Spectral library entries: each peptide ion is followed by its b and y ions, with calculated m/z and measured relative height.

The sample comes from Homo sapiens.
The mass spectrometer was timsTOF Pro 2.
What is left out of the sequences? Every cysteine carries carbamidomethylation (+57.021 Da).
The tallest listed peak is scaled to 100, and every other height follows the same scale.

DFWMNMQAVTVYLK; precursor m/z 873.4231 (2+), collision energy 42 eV
449.182 74 b3+
623.376 100 y5+
694.265 83 b5+
793.482 42 y7+
1123.470 41 b9+
1166.624 72 y10+
1297.664 97 y11+

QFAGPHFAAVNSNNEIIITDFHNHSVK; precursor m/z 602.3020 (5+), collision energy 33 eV
276.134 47 b2+
434.725 35 y7++
542.762 53 y9++
584.315 36 y5+
599.304 41 y10++
655.846 49 y11++
712.388 51 y12++
721.374 36 y6+
776.910 40 y13++
785.373 36 b7+
792.863 37 b15++
856.410 32 b8+
868.442 30 y7+
927.447 29 b9+
983.469 100 y8+
1084.517 36 y9+
1197.601 21 y10+

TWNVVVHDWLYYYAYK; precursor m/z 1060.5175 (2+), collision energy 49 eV
288.134 95 b2+
310.176 44 y2+
402.177 65 b3+
501.246 79 b4+
544.277 100 y4+
600.314 64 b5+
699.382 69 b6+
707.340 61 y5+
836.441 60 b7+
870.403 56 y6+
951.468 60 b8+
983.487 66 y7+
1169.567 68 y8+
1250.632 31 b10+
1284.594 68 y9+
1413.695 43 b11+
1421.652 64 y10+
1520.721 23 y11+
1576.758 50 b12+
1619.789 48 y12+

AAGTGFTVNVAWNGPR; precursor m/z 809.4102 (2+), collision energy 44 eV
329.193 31 y3+
358.172 22 b5+
443.236 44 y4+
505.241 48 b6+
606.288 30 b7+
629.315 53 y5+
700.353 69 y6+
705.357 42 b8+
799.421 42 y7+
819.400 27 b9+
913.464 100 y8+
918.468 25 b10+
989.505 22 b11+
1012.532 22 y9+
1113.580 27 y10+
1260.648 8 y11+
1317.670 32 y12+
1418.718 22 y13+

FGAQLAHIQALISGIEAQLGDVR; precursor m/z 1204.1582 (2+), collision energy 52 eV
274.187 33 y2+
276.134 27 b3+
389.214 61 y3+
404.193 25 b4+
446.236 43 y4+
517.277 64 b5+
559.320 16 y5+
588.314 76 b6+
687.378 28 y6+
725.373 100 b7+
758.416 65 y7+
838.457 95 b8+
887.458 41 y8+
966.516 78 b9+
1000.542 16 y9+
1037.553 41 b10+
1057.564 33 y10+
1144.596 83 y11+
1150.637 79 b11+
1257.680 27 y12+
1263.721 28 b12+
1350.753 19 b13+
1370.764 8 y13+
1407.774 17 b14+
1441.801 29 y14+
1520.858 8 b15+
1569.859 25 y15+
1649.901 9 b16+
1682.944 13 y16+

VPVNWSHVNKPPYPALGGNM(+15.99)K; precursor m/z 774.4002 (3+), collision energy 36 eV
294.148 81 y2+
522.234 49 y5+
580.792 63 y11++
581.312 77 b10++
596.319 58 b5+
629.838 66 b11++
644.840 65 y12++
701.861 92 y13++
759.896 56 b13++
803.408 38 y8+
820.410 100 b7+
863.441 68 y16++
919.478 47 b8+
956.480 61 y17++
966.471 17 y9+
1013.502 47 y18++
1014.526 6 b19++
1063.524 42 y10+
1088.044 86 b20++
1161.616 53 b10+

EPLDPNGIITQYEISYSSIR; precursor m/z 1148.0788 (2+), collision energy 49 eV
288.203 52 y2+
375.235 33 y3+
455.214 7 b4+
462.267 100 y4+
625.330 62 y5+
712.362 65 y6+
723.331 54 b7+
825.446 60 y7+
836.415 73 b8+
949.499 41 b9+
954.489 46 y8+
1050.547 32 b10+
1117.552 46 y9+
1178.605 25 b11+
1245.611 43 y10+
1346.659 8 y11+
1459.743 32 y12+
1572.827 46 y13+

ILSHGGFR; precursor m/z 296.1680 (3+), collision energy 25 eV
287.148 50 y5++
322.187 56 y2+
379.209 100 y3+
436.230 99 y4+
573.289 55 y5+
660.321 68 y6+

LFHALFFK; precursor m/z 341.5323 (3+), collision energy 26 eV
294.181 77 y2+
381.719 66 y6++
398.219 100 b3+
441.250 65 y3+
469.256 43 b4+
554.334 24 y4+
582.340 45 b5+
625.371 46 y5+
762.430 12 y6+

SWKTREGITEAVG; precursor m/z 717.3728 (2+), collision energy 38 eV
246.145 82 y3+
402.214 86 b3+
476.235 78 y5+
503.261 97 b4+
589.319 22 y6+
845.426 100 b7+
958.510 44 b8+

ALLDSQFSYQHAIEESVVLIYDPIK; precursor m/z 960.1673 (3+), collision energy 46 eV
298.213 29 b3+
357.250 74 y3+
413.239 68 b4+
472.277 42 y4+
500.271 45 b5+
628.330 36 b6+
635.340 100 y5+
645.809 59 b11++
681.328 59 b12++
737.870 62 b13++
748.424 64 y6+
775.398 27 b7+
802.391 35 b14++
861.508 82 y7+
862.430 26 b8+
863.475 41 y15++
866.912 39 b15++
910.429 52 b16++
927.504 40 y16++
959.963 33 b17++
960.576 61 y8+
1009.036 46 y17++
1009.497 47 b18++
1052.552 73 y18++
1059.645 10 y9+
1066.039 31 b19++
1126.086 45 y19++
1146.677 18 y10+
1190.115 36 y20++
1233.631 38 y21++
1290.611 10 b11+
1291.145 41 y22++
1347.687 57 y23++
1361.648 20 b12+
1404.762 11 y12+

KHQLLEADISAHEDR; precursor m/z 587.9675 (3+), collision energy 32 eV
290.146 62 y2+
314.146 25 y5++
357.662 91 y6++
394.220 76 b3+
419.188 40 y3+
468.251 67 b8++
471.717 58 y8++
507.236 44 y9++
507.304 78 b4+
524.793 73 b9++
556.247 78 y4+
571.757 78 y10++
627.284 100 y5+
628.299 70 y11++
684.841 78 y12++
714.317 42 y6+
748.871 54 y13++
749.430 68 b6+
817.400 42 y14++
820.468 58 b7+
827.401 47 y7+
935.495 45 b8+
942.428 32 y8+
1013.465 47 y9+
1135.611 39 b10+
1142.507 49 y10+
1206.648 32 b11+
1255.591 14 y11+